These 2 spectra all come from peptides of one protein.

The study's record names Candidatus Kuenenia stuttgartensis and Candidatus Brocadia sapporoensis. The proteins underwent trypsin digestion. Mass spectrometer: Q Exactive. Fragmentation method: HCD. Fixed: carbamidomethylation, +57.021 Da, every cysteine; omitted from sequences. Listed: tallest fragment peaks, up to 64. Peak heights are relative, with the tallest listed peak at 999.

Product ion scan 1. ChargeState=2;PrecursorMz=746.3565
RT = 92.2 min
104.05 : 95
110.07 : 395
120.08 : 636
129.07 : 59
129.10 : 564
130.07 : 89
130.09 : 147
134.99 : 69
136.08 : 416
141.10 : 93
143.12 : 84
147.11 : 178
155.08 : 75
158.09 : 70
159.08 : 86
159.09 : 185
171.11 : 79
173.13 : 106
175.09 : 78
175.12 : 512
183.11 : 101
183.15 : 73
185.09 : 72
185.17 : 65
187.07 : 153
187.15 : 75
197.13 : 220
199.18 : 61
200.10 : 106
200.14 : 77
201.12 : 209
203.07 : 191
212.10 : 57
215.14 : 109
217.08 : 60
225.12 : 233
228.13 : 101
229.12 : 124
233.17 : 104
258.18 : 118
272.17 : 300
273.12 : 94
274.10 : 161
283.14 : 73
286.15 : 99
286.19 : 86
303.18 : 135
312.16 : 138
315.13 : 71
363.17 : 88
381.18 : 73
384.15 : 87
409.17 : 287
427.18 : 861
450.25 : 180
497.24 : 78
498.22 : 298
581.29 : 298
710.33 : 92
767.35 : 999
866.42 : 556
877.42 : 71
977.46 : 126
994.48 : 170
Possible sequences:
- [-17.0265]-QLSDAQVGEMFQR (confidence 0.90)
Peak annotations: immonium M 104.05; immonium F 120.08; y1-NH3 158.09; internal DA-CO 159.08; internal LS-CO 173.13; y1 175.12; internal LS-H2O 183.11; internal DA 187.07; a2 197.13; internal AQ 200.10; internal QV-CO 200.14; internal LS 201.12; internal SD 203.07; b2 225.12; internal QV 228.13; internal SDA 274.10; y2-NH3 286.15; y2 303.18; b3 312.16; internal DAQ 315.13; b4-H2O 409.17; b4 427.18; y3 450.25; b5 498.22; y4 581.29; y5 710.33; y6 767.35; y7 866.42; y8-NH3 977.46; y8 994.48

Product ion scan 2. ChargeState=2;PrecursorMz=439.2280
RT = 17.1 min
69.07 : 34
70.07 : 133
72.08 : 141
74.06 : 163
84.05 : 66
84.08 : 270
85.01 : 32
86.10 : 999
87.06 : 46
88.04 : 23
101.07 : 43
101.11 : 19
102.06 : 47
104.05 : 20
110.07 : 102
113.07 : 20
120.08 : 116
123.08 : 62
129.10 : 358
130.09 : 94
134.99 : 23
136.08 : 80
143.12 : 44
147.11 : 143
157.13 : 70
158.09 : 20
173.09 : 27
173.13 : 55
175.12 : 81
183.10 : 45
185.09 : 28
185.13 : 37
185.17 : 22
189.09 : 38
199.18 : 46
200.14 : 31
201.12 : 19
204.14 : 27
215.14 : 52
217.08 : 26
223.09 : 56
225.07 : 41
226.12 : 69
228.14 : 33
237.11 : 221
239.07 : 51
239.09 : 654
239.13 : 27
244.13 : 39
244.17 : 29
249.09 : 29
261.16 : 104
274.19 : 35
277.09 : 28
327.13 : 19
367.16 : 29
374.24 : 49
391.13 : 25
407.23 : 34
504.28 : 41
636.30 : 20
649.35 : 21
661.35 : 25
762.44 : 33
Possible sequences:
- M[+15.9949]ENILNK (confidence 0.98)
Peak annotations: immonium E-H2O 84.05; immonium K-NH3 84.08; immonium L/I 86.10; immonium N 87.06; immonium K 101.11; immonium E 102.06; immonium M 104.05; y1-H2O 129.10; y1-NH3 130.09; y1 147.11; y2-NH3 244.13; y4^2 244.17; a2 249.09; y2 261.16; b2 277.09; b3-CH4SO 327.13; y3 374.24; b3 391.13; p-CH4SO^2 407.23

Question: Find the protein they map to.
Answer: Hemerythrin HHE cation binding domain protein (KsCSTR_40340, Q1Q7N9, Kuenenia stuttgartiensis).

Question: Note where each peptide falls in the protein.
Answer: MENILNK (1-7), QLSDAQVGEMFQR (220-232).

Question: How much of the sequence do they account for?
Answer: Sequence coverage is 8% (20 of 265 residues).